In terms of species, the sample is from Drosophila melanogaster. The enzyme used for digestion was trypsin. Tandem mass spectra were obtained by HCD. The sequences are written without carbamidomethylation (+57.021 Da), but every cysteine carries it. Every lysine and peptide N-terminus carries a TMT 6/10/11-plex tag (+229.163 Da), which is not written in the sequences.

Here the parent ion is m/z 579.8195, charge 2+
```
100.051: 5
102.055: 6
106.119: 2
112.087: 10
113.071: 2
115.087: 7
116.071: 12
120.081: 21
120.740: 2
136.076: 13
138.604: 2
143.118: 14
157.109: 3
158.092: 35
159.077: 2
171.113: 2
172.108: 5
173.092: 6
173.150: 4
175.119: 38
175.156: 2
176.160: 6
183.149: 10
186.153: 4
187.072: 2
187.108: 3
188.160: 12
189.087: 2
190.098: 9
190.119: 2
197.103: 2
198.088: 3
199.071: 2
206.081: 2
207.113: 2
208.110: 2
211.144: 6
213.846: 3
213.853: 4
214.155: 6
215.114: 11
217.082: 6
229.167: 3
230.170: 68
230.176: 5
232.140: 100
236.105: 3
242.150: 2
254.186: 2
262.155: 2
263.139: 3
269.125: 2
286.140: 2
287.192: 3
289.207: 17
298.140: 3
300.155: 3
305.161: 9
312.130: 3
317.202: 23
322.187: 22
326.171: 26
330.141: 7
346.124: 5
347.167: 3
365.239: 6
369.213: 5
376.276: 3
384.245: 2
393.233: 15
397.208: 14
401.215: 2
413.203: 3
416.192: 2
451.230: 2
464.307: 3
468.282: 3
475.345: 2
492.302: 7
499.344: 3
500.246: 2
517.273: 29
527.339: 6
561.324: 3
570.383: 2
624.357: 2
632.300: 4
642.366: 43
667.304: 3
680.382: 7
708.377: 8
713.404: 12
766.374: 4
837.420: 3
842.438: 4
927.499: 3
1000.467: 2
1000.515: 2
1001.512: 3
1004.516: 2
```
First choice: SPLDAVDGR (99%)
Modified residues: only the fixed ones
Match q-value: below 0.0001
Protein match: Replication factor C subunit 1 (Gnf1, P35600)
Location: 876-884
Precursor neutral mass: 1157.624 Da
Assignments: imm(R-NH3) at 112.087, internal-AV-CO at 143.118, y1-H2O at 157.109, y1-NH3 at 158.092, internal-DA-CO at 159.077, internal-AV at 171.113, y1 at 175.119, internal-PL-CO at 183.149, internal-DA at 187.072, internal-PL at 211.144, y2-NH3 at 215.114, whole tag at 230.170, y2 at 232.140, internal-DAV at 286.140, a1 at 289.207, internal-LDA at 300.155, b1 at 317.202, internal-PLD at 326.171, y3-NH3 at 330.141, y3 at 347.167, internal-PLDA at 397.208, a3 at 499.344, y5-NH3 at 500.246, y5 at 517.273, b3 at 527.339, b4-H2O at 624.357, y6 at 632.300, b4 at 642.366, b5 at 713.404, y8 at 842.438, b7 at 927.499